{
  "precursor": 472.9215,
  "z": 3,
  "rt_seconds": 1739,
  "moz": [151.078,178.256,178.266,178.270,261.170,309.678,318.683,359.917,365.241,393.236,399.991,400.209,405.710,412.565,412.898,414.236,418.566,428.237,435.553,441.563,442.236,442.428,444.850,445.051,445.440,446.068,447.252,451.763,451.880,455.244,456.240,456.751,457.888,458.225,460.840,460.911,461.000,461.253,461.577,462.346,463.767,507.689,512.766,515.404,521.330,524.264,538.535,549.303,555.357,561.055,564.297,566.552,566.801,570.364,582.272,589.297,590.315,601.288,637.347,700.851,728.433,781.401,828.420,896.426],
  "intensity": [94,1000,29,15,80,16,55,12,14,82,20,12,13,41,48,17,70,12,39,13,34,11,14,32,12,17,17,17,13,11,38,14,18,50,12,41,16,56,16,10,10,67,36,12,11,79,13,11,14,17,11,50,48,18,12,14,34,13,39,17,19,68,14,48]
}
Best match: RVHKDGSLWRY
Posterior probability: 99%
Modified residues: none | Formula: C64H97N21O16 | Precursor mass error: +0.3 ppm | Protein: Patatin-like phospholipase domain-containing protein 6 (PNPLA6, Q8IY17) | Protein positions: 1099-1109 | Taxon: Homo sapiens | Residues the ladder does not order: R1-H3, G6-S7, W9-Y11
Identified fragments: 524.264 = y_3 +WRY | 637.347 = y_4 +L | 781.401 = y_6 +GS | 896.426 = y_7 +D | 512.766 = y_8²⁺ +K | 393.236 = b_3 +RVH | 521.330 = b_4 +K | 261.170 = b_4²⁺ | 318.683 = b_5²⁺ +D | 447.252 = b_8²⁺ +GSL | 309.678 = b_5-H2O²⁺ | 365.241 = a_3

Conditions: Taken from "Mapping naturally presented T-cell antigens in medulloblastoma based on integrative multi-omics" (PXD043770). The sample is from Homo sapiens. Experimental condition: material: brain tumor tissue; clinical group: medulloblastoma; extract: HLA class I immunoprecipitation (W6/32). No protease was used to prepare these peptides. Instrument: Orbitrap Fusion Lumos; fragmentation: CID.